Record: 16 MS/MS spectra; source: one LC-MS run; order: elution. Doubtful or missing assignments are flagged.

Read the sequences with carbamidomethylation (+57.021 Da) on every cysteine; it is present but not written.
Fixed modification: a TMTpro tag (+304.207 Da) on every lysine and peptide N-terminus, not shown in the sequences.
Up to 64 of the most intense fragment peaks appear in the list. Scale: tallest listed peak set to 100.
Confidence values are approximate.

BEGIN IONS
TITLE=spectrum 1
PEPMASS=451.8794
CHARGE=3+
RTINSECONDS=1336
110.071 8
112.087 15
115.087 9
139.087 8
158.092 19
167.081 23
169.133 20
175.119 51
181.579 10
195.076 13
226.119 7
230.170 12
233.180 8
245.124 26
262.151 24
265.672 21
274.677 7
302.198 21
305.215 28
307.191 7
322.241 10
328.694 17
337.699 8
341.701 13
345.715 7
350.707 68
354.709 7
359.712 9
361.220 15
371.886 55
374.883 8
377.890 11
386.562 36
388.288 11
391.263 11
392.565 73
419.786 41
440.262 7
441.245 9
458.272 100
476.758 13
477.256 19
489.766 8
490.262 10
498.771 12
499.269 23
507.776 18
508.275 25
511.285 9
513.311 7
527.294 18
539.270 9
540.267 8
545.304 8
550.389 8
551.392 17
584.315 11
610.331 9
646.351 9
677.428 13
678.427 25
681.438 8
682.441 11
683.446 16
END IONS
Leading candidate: S[+79.9663]RTS[+79.9663]PVSR
Confidence in the match: 0.65
Also possible: S[+79.9663]RT[+79.9663]SPVSR, probability 0.25; SRT[+79.9663]S[+79.9663]PVSR, probability 0.10
These differ only in where the modification sits.
Identified fragments (best match):
- y(1), 175.12
- y(2), 262.15
- y(3), 361.22
- y(4), 458.27
- y(1)-NH3, 158.09
- y(2)-NH3, 245.12
- y(4)-H2O, 440.26
- y(4)-NH3, 441.25
- y(5)-H3PO4, 527.29
- b(2)-H3PO4^2, 265.67
- imm R-NH3, 112.09
- whole tag, 305.22

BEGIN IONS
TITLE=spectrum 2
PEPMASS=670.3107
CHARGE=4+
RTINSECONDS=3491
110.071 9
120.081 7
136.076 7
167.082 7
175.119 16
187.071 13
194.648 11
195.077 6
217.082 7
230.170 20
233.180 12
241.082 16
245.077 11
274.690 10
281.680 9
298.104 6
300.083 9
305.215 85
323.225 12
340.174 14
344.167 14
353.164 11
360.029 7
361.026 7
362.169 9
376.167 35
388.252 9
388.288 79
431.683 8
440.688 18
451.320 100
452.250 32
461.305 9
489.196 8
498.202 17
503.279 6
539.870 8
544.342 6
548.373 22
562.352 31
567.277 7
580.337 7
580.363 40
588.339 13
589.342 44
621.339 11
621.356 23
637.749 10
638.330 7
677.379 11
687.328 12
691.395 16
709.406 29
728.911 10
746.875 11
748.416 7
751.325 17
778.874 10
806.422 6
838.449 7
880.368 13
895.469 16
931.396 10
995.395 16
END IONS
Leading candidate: M[+15.9949]DS[+79.9663]DEDEKEGEEEK
Confidence in the match: 0.99
Molecular formula: C88[13C]21H176N19[15N]6O47PS
Identified fragments:
- y(1), 451.32
- y(2), 580.36
- y(3), 709.41
- y(4), 838.45
- y(5), 895.47
- y(7)^2, 728.91
- b(1), 452.25
- b(2), 567.28
- y(2)-H2O, 562.35
- y(2)-H2O^2, 281.68
- y(3)-H2O, 691.40
- b(2)-CH4SO, 503.28
- b(4)-H3PO4, 751.33
- b(5)-H3PO4, 880.37
- b(6)-H3PO4, 995.40
- b(8)-H3PO4^2, 778.87
- int. DEK, 677.38
- int. EKEG, 748.42
- int. EDEK, 806.42
- whole tag, 305.22

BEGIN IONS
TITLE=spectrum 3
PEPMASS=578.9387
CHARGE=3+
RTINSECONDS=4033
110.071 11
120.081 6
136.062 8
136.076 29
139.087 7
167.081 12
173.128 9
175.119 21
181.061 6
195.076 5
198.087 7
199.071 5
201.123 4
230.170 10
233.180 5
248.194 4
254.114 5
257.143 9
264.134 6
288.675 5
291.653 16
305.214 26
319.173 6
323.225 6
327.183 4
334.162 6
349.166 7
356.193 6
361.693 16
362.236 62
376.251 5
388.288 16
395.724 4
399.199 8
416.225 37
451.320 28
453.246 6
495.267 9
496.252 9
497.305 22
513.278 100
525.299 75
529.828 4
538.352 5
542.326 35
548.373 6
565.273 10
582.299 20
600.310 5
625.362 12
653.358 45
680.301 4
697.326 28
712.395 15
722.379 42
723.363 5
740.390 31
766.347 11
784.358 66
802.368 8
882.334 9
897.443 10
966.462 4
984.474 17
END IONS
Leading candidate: GYQSLSDS[+79.9663]PPGSR
Confidence in the match: 0.99
Molecular formula: C64[13C]7H113N18[15N]2O28P
Identified fragments:
- y(1), 175.12
- y(3), 319.17
- y(4), 416.23
- y(5), 513.28
- y(5)^2, 257.14
- y(8), 882.33
- b(1), 362.24
- b(2), 525.30
- b(3), 653.36
- b(4), 740.39
- y(4)-NH3, 399.20
- y(5)-H2O, 495.27
- y(5)-NH3, 496.25
- y(6)-H3PO4, 582.30
- y(6)-H3PO4^2, 291.65
- y(7)-H3PO4, 697.33
- y(7)-H3PO4^2, 349.17
- y(8)-H3PO4, 784.36
- y(9)-H3PO4, 897.44
- y(10)-H3PO4, 984.47
- b(4)-H2O, 722.38
- b(4)-NH3, 723.36
- a(2), 497.31
- a(3), 625.36
- a(4), 712.40
- int. SL-CO, 173.13
- int. SL, 201.12
- imm Y, 136.08
- whole tag, 305.21

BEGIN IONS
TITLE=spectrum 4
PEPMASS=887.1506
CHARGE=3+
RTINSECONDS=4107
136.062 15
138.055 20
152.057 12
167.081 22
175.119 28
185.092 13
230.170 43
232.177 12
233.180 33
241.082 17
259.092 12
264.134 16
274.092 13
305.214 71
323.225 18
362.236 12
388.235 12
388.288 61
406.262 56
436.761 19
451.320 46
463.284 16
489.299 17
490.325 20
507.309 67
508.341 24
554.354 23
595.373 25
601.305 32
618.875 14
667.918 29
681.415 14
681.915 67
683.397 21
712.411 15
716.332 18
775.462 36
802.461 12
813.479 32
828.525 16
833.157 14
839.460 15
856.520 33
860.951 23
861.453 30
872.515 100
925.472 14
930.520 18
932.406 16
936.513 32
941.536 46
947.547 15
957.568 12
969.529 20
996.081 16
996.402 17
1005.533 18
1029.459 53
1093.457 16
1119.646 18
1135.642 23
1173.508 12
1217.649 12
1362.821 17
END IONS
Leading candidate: TTPPTQKPPS[+79.9663]PPM[+15.9949]SGK
Confidence in the match: 0.99
Molecular formula: C96[13C]21H195N22[15N]6O36PS
Identified fragments:
- y(1), 451.32
- y(2), 508.34
- y(3), 595.37
- y(5), 839.46
- y(6), 936.51
- b(1), 406.26
- b(2), 507.31
- b(5), 802.46
- b(6), 930.52
- b(7), 1362.82
- b(7)^2, 681.92
- y(5)-CH4SO, 775.46
- y(6)-CH4SO, 872.52
- y(7)-H3PO4, 1005.53
- b(2)-H2O, 489.30
- b(10)-H3PO4^2, 813.48
- int. PPTQK, 856.52
- whole tag, 305.21

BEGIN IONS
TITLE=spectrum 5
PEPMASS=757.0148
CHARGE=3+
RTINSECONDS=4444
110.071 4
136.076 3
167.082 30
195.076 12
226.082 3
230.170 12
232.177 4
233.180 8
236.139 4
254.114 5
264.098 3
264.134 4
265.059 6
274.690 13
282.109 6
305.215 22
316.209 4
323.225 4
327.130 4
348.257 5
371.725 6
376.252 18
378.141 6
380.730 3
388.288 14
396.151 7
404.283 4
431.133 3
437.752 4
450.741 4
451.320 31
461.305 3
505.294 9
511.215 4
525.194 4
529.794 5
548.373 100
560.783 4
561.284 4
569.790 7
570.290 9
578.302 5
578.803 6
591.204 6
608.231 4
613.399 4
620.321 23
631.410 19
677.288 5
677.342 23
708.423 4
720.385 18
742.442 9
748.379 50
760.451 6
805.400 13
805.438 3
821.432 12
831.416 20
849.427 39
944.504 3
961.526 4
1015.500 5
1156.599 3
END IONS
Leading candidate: AEDGATPS[+79.9663]PSNET[+79.9663]PK
Confidence in the match: 0.98
Molecular formula: C77[13C]14H149N19[15N]4O39P2
Identified fragments:
- y(1), 451.32
- y(2), 548.37
- y(2)^2, 274.69
- b(1), 376.25
- b(2), 505.29
- b(3), 620.32
- b(4), 677.34
- b(5), 748.38
- b(6), 849.43
- y(3)-H3PO4, 631.41
- y(3)-H3PO4^2, 316.21
- y(4)-H3PO4, 760.45
- y(4)-H3PO4^2, 380.73
- y(5)-H3PO4^2, 437.75
- y(6)-H3PO4, 961.53
- y(7)-H3PO4^2, 529.79
- b(6)-H2O, 831.42
- b(8)-H3PO4, 1015.50
- a(1), 348.26
- a(5), 720.39
- a(6), 821.43
- int. PS[+79.9663], 265.06
- whole tag, 305.22

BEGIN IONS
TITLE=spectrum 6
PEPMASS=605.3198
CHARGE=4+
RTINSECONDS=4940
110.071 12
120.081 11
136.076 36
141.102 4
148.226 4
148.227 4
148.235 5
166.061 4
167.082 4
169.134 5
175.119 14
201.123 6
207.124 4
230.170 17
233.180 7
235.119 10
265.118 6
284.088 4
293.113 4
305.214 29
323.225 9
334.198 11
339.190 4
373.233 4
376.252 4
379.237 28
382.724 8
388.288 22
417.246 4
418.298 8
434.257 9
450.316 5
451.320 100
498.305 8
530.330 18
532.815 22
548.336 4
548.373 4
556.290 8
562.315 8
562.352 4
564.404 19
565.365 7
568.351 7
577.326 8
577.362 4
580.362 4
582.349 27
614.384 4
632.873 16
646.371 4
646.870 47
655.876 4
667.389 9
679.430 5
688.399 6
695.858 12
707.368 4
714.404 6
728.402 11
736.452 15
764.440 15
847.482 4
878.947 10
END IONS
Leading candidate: EEKS[+79.9663]VEYEGDLK
Confidence in the match: 0.99
Molecular formula: C85[13C]21H172N17[15N]6O37P
Identified fragments:
- y(1), 451.32
- y(2), 564.40
- y(3), 679.43
- y(4), 736.45
- b(1), 434.26
- b(3)^2, 498.31
- b(6)^2, 695.86
- y(5)-H2O, 847.48
- b(4)-H3PO4^2, 532.82
- b(5)-H3PO4^2, 582.35
- b(6)-H3PO4^2, 646.87
- b(7)-H3PO4^2, 728.40
- b(10)-H3PO4^2, 878.95
- int. EY-CO, 265.12
- int. EY, 293.11
- int. EK, 562.35
- imm Y, 136.08
- whole tag, 305.21

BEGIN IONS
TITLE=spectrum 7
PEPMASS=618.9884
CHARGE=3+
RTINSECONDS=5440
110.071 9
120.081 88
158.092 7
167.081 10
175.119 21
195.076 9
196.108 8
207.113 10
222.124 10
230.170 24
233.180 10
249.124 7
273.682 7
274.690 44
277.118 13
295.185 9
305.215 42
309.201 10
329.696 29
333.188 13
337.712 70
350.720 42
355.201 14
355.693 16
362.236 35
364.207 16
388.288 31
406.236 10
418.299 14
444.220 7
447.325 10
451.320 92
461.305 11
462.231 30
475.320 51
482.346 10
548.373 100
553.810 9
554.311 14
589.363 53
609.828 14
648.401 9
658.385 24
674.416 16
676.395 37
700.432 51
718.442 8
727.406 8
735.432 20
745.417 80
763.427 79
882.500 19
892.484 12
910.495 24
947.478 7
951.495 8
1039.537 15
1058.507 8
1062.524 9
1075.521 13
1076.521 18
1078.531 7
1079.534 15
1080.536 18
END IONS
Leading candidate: GLNSSFETS[+79.9663]PK
Confidence in the match: 0.95
Molecular formula: C66[13C]14H130N15[15N]4O28P
Identified fragments:
- y(1), 451.32
- y(2), 548.37
- y(2)^2, 274.69
- b(1), 362.24
- b(2), 475.32
- b(3), 589.36
- b(4), 676.40
- b(5), 763.43
- b(6), 910.50
- b(7), 1039.54
- y(3)-H3PO4^2, 309.20
- y(4)-H3PO4, 718.44
- b(4)-H2O, 658.39
- b(5)-H2O, 745.42
- b(6)-H2O, 892.48
- a(2), 447.33
- a(4), 648.40
- a(5), 735.43
- a(6), 882.50
- int. FE-CO, 249.12
- int. FE, 277.12
- imm F, 120.08
- whole tag, 305.22

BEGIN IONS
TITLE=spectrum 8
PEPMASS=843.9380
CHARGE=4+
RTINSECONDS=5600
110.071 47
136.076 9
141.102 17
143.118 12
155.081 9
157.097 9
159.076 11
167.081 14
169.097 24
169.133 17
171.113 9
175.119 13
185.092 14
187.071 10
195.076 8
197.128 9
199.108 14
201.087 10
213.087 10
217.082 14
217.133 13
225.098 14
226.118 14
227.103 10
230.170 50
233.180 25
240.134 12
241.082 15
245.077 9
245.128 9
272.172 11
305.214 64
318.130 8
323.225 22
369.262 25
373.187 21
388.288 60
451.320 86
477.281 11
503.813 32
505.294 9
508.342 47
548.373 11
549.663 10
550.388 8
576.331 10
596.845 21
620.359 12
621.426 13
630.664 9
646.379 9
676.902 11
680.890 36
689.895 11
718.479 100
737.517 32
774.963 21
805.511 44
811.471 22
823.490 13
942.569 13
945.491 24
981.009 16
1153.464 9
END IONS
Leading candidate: KPGDGEVS[+79.9663]PSTEDAPFQHSPLGK
Confidence in the match: 0.85
Also possible: KPGDGEVSPS[+79.9663]TEDAPFQHSPLGK, probability 0.05
These differ only in where the modification sits.
Molecular formula: C127[13C]21H234N31[15N]6O49P
Identified fragments (best match):
- y(1), 451.32
- y(2), 508.34
- y(3), 621.43
- y(4), 718.48
- y(5), 805.51
- y(6), 942.57
- b(1), 737.52
- b(1)^2, 369.26
- b(4)^2, 503.81
- b(6)^2, 596.85
- b(7)^2, 646.38
- b(8)-H3PO4^2, 680.89
- b(13)-H3PO4^2, 945.49
- b(14)-H3PO4^2, 981.01
- int. AP-CO, 141.10
- int. LG-CO, 143.12
- int. PG, 155.08
- int. PS-CO, 157.10
- int. GE-CO, 159.08
- int. PS-H2O, 167.08
- int. AP, 169.10
- int. LG, 171.11
- int. PS, 185.09
- int. GE, 187.07
- int. ED-CO, 217.08
- int. PF-CO, 217.13
- int. HS, 225.10
- int. ED, 245.08
- int. PF, 245.13
- int. STE, 318.13
- int. PFQ, 373.19
- imm H, 110.07
- whole tag, 305.21

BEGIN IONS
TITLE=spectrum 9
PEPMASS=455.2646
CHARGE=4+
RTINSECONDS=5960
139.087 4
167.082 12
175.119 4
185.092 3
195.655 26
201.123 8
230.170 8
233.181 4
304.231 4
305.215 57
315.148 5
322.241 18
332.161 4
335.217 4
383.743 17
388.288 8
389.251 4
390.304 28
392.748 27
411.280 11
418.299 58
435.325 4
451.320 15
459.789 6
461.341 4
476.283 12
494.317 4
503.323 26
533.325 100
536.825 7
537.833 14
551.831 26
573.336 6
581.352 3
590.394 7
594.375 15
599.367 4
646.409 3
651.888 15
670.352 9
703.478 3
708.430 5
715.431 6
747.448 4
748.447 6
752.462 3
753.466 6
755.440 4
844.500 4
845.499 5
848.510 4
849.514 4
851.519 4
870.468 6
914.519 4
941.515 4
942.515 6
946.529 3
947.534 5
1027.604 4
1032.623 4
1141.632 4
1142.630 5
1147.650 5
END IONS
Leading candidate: IDIS[+79.9663]PSTLRK
Confidence in the match: 0.95
Molecular formula: C65[13C]14H139N16[15N]4O25P
Identified fragments:
- y(1), 451.32
- y(4)^2, 411.28
- y(6)^2, 503.32
- b(1), 418.30
- b(2), 533.33
- b(3), 646.41
- y(2)-NH3, 590.39
- y(3)-NH3, 703.48
- y(6)-H2O^2, 494.32
- y(7)-H3PO4^2, 537.83
- y(8)-H3PO4^2, 594.38
- y(9)-H3PO4^2, 651.89
- b(4)-H3PO4, 715.43
- a(1), 390.30
- int. PS-H2O, 167.08
- int. PS, 185.09
- whole tag, 305.22

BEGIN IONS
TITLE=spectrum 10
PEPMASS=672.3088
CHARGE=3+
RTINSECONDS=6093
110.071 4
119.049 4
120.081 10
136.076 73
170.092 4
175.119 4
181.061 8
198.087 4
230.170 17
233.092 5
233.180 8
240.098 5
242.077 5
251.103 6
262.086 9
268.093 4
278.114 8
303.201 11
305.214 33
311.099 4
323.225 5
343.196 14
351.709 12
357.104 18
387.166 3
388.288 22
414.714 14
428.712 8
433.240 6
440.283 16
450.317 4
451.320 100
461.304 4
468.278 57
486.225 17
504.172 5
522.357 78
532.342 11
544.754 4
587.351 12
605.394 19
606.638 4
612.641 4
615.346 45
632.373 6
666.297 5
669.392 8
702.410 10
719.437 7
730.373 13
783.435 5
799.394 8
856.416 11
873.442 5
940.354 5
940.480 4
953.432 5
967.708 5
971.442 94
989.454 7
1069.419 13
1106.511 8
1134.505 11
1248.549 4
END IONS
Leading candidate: YFDS[+79.9663]GDYNM[+15.9949]AK
Confidence in the match: 0.99
Molecular formula: C74[13C]14H130N15[15N]4O30PS
Identified fragments:
- y(1), 451.32
- y(2), 522.36
- y(3), 669.39
- y(4), 783.44
- b(1), 468.28
- b(2), 615.35
- b(3), 730.37
- b(6), 1069.42
- y(3)-CH4SO, 605.39
- y(4)-CH4SO, 719.44
- b(4)-H3PO4, 799.39
- b(5)-H3PO4, 856.42
- b(6)-H3PO4, 971.44
- b(7)-H3PO4, 1134.51
- b(8)-H3PO4, 1248.55
- a(1), 440.28
- a(2), 587.35
- int. NM[+15.9949], 262.09
- int. YN, 278.11
- imm F, 120.08
- imm Y, 136.08
- whole tag, 305.21

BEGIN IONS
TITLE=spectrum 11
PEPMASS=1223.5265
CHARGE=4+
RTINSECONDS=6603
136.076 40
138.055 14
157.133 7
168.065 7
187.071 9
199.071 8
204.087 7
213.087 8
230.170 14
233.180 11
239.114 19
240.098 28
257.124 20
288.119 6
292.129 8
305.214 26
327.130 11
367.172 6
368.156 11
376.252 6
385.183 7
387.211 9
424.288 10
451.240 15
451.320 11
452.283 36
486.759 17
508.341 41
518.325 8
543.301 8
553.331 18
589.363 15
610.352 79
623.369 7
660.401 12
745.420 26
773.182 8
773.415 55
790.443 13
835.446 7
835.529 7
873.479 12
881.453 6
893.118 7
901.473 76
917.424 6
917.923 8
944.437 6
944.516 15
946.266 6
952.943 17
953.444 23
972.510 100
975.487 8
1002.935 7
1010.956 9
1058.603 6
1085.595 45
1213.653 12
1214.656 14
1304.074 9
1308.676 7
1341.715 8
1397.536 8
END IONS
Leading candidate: unidentified

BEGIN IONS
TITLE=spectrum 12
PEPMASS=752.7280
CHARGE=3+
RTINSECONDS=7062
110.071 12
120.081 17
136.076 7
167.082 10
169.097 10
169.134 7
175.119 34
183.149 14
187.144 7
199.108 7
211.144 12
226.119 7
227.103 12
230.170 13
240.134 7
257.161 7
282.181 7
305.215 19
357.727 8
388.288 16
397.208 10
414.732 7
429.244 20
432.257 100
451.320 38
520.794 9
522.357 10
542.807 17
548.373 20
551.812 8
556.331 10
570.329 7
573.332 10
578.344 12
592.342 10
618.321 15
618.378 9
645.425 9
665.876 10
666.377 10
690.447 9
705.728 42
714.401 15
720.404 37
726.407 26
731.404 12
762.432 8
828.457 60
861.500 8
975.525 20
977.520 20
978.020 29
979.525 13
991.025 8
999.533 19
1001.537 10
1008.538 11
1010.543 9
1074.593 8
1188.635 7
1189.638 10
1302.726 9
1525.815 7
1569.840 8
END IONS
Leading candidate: ERPTS[+79.9663]LNVFPLADGTVR
Confidence in the match: 0.70
Also possible: ERPT[+79.9663]SLNVFPLADGTVR, probability 0.25
These differ only in where the modification sits.
Identified fragments (best match):
- y(1), 175.12
- y(4), 432.26
- y(6), 618.32
- y(7), 731.40
- y(8), 828.46
- y(8)^2, 414.73
- y(9), 975.53
- y(10), 1074.59
- y(11), 1188.64
- y(2)-NH3, 257.16
- b(2)-NH3, 573.33
- b(5)-H3PO4^2, 429.24
- b(7)-H3PO4^2, 542.81
- b(8)-H3PO4^2, 592.34
- b(9)-H3PO4^2, 665.88
- b(10)-H3PO4^2, 714.40
- int. PLA, 282.18
- int. PLAD, 397.21
- imm F, 120.08
- whole tag, 305.22
- b(9)-H3PO4^2 isotope, 666.38
- y(11) isotope, 1189.64

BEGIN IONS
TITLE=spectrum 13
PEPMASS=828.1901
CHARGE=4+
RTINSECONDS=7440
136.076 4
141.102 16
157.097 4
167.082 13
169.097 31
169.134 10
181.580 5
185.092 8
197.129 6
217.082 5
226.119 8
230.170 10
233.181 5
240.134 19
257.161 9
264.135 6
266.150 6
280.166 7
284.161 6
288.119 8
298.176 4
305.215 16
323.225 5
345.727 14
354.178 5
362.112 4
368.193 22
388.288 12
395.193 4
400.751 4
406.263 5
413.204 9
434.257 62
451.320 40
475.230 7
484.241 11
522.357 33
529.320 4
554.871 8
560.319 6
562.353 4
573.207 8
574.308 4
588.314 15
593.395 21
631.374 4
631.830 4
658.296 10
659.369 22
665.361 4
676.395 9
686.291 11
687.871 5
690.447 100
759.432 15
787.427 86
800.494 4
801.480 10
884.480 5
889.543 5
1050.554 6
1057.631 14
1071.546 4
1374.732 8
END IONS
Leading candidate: EPQQPPS[+79.9663]PGGLPVSEAPSLPAAQPAAK
Confidence in the match: 0.90
Molecular formula: C132[13C]14H236N33[15N]4O47P
Identified fragments:
- y(1), 451.32
- y(2), 522.36
- y(3), 593.40
- y(4), 690.45
- y(4)^2, 345.73
- y(6), 889.54
- y(8), 1057.63
- y(8)^2, 529.32
- b(1), 434.26
- b(3), 659.37
- b(4), 787.43
- b(5), 884.48
- y(5)-NH3, 801.48
- b(7)-H3PO4, 1050.55
- b(11)-H3PO4, 1374.73
- a(1), 406.26
- a(3), 631.37
- a(4), 759.43
- int. AP-CO, 141.10
- int. PS-CO, 157.10
- int. PS-H2O, 167.08
- int. AP, 169.10
- int. PV-CO, 169.13
- int. PS, 185.09
- int. PV, 197.13
- int. SE, 217.08
- int. PQ, 226.12
- int. PAA, 240.13
- int. PVS-H2O, 266.15
- int. PSL-H2O, 280.17
- int. PVS, 284.16
- int. SEA, 288.12
- int. PSL, 298.18
- int. PQQ, 354.18
- int. PPS[+79.9663], 362.11
- int. PAAQ, 368.19
- int. PVSE, 413.20
- int. PVSEA, 484.24
- int. PPS[+79.9663]PGG, 573.21
- whole tag, 305.22

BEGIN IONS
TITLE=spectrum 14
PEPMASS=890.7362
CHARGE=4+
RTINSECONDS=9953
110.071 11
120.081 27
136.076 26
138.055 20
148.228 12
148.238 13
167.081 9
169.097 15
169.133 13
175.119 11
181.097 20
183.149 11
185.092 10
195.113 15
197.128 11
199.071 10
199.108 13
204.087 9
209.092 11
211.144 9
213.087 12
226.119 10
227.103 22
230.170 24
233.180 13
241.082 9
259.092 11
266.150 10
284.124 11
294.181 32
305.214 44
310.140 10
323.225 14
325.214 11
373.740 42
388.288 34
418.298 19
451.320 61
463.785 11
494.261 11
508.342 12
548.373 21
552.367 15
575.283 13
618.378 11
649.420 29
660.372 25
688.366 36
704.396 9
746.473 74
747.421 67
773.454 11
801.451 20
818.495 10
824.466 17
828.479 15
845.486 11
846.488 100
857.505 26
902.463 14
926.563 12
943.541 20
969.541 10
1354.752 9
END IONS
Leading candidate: LAEEVPPPPEGLIPAPPVPETTPT[+79.9663]PPTK
Confidence in the match: 0.75
Also possible: LAEEVPPPPEGLIPAPPVPETT[+79.9663]PTPPTK, probability 0.10
These differ only in where the modification sits.
Identified fragments (best match):
- y(1), 451.32
- y(2), 552.37
- y(3), 649.42
- y(3)^2, 325.21
- y(4), 746.47
- y(4)^2, 373.74
- b(1), 418.30
- b(3), 618.38
- b(4), 747.42
- b(5), 846.49
- b(6), 943.54
- y(6)-H3PO4, 926.56
- y(6)-H3PO4^2, 463.79
- y(10)-H3PO4, 1354.75
- y(13)-H3PO4^2, 824.47
- b(5)-H2O, 828.48
- a(5), 818.50
- int. PA, 169.10
- int. VP-CO, 169.13
- int. TP-H2O, 181.10
- int. IP-CO, 183.15
- int. PP, 195.11
- int. VP, 197.13
- int. TP, 199.11
- int. PE-H2O, 209.09
- int. IP, 211.14
- int. PE, 227.10
- int. EE-H2O, 241.08
- int. EE, 259.09
- int. PAP, 266.15
- int. PEG, 284.12
- int. VPP, 294.18
- int. PPEGL, 494.26
- int. PPPPEG, 575.28
- whole tag, 305.21

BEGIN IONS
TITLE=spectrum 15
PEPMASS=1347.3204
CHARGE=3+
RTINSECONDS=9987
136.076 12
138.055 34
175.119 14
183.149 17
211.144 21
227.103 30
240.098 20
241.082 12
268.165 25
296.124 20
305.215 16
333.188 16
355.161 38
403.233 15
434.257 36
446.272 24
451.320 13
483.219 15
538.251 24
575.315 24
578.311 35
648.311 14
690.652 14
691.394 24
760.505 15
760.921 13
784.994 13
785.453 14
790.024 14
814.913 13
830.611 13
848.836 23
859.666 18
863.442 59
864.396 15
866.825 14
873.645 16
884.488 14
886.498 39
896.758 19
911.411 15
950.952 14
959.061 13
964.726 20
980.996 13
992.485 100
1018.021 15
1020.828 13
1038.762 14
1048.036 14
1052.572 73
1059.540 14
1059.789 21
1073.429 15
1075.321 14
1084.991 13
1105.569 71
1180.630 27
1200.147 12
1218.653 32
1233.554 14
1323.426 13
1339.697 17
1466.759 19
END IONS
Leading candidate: EGSLGDELLPLGYSEPEQQEGASAGAPS[+79.9663]PTLELASR
Confidence in the match: 0.90
Molecular formula: C164[13C]7H273N42[15N]2O66P
Identified fragments:
- y(1), 175.12
- y(3), 333.19
- y(4), 446.27
- y(5), 575.32
- y(8), 886.50
- b(1), 434.26
- b(3), 578.31
- b(4), 691.39
- b(6), 863.44
- b(7), 992.49
- b(8), 1105.57
- b(9), 1218.65
- y(10)-H3PO4, 1052.57
- y(12)-H3PO4, 1180.63
- y(16)-H3PO4, 1466.76
- int. LP-CO, 183.15
- int. LP, 211.14
- int. EP, 227.10
- int. PLG, 268.17
- int. PEQ, 355.16
- int. PEQQ, 483.22
- imm Y, 136.08
- whole tag, 305.22

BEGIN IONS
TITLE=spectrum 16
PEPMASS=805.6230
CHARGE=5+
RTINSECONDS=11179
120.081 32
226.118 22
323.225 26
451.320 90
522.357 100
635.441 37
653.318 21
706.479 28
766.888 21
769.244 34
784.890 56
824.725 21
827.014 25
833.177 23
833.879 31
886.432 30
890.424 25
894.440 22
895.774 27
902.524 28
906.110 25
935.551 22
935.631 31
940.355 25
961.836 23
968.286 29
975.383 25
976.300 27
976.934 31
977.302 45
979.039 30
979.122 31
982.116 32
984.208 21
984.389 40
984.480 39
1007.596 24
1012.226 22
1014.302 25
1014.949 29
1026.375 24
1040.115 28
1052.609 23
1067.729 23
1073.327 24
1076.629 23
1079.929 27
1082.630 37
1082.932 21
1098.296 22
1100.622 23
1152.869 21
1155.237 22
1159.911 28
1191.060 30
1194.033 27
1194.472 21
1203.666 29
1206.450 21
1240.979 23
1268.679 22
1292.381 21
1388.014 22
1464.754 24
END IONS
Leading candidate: RLSNVSSS[+79.9663]GS[+79.9663]INLLESPQLATLAEDVTAALAK
Confidence in the match: 0.10
Also possible: RLSNVSS[+79.9663]SGS[+79.9663]INLLESPQLATLAEDVTAALAK, probability 0.10; RLSNVS[+79.9663]SSGS[+79.9663]INLLESPQLATLAEDVTAALAK, probability 0.10; RLSNVS[+79.9663]SS[+79.9663]GSINLLESPQLATLAEDVTAALAK, probability 0.05
These differ only in where the modification sits.
Identified fragments (best match):
- y(1), 451.32
- y(2), 522.36
- y(3), 635.44
- y(4), 706.48
- b(12)^2, 833.88
- b(13)^2, 890.42
- b(12)-H3PO4^2, 784.89

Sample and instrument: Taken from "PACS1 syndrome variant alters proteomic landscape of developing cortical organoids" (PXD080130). Species: Homo sapiens. Sample details: material: cortical organoids. The protease here was trypsin. MS/MS on Orbitrap Fusion Lumos, fragmentation by HCD.